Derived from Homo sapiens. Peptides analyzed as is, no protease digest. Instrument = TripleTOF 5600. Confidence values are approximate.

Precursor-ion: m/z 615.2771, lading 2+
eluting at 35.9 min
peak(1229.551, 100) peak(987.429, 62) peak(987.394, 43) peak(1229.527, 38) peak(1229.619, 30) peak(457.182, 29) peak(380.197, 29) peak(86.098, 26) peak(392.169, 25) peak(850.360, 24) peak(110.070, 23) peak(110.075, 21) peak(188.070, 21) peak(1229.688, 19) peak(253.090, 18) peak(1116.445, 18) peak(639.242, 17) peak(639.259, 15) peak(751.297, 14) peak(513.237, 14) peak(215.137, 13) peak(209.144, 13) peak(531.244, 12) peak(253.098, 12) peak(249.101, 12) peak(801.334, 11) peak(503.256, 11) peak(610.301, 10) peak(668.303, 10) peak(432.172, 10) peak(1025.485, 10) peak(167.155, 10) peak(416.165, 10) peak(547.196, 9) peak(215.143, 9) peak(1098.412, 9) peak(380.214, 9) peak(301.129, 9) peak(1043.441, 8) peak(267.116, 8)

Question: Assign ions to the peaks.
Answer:
1229.551 → parent
987.429 → y7
457.182 → y3
380.197 → b3
86.098 → imm L/I
850.360 → y6
110.070 → imm H
1116.445 → y8
751.297 → y5
513.237 → b8(2+)
215.137 → a2
531.244 → int HVMY
610.301 → b5
432.172 → int MYH

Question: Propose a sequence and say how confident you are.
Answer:
* IEHVMYHDW - 99%

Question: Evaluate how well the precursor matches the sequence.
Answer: Against the calculated m/z of 615.2740, the error is +5.0 ppm.

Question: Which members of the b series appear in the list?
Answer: b3, b5 and b8.

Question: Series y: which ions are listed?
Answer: y3, y5, y6, y7 and y8.